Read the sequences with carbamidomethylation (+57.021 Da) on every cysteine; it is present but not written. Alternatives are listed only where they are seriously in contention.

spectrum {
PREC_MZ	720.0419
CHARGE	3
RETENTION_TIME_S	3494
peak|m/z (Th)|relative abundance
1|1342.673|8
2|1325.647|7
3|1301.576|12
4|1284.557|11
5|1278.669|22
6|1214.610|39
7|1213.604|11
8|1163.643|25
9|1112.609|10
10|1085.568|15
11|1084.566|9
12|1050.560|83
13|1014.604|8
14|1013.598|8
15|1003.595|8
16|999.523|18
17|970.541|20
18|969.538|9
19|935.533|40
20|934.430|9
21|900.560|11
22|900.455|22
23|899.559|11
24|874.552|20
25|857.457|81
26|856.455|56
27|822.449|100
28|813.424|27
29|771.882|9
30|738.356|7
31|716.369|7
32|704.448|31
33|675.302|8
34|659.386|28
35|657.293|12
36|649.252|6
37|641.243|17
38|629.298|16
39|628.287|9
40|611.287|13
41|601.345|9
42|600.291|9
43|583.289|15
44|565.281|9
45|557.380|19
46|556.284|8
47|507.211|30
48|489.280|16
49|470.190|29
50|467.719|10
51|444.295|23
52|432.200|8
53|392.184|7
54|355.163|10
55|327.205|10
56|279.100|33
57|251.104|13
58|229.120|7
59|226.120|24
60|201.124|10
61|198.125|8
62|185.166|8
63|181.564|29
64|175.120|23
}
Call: HQLTGSNTDSNEK[+42.0106]FLGLVR (strong)
PTMs: acetylation on K13 | Calculated mass: 2157.0814 Da | Share of listed intensity explained: 12% | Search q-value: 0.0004 | Precursor neutral mass: 2157.104 Da | Residues whose order the peaks leave open: H1-N7, T8-N11, G16-V18
Fragment matches:
y6	704.448
y1	175.120
y4	444.295
y7	874.552
y5	557.380
b12	1284.557
y8	1003.595
b7	738.356

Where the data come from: The sample originates from Saccharomyces cerevisiae. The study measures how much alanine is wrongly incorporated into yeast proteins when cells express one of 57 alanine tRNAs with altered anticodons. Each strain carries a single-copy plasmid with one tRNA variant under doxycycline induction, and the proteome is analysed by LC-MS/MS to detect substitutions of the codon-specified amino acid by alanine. Sample details: material: cells; medium: medium lacking leucine and uracil. The proteins were cleaved with trypsin. Mass spectrometer Orbitrap Eclipse, fragmentation HCD.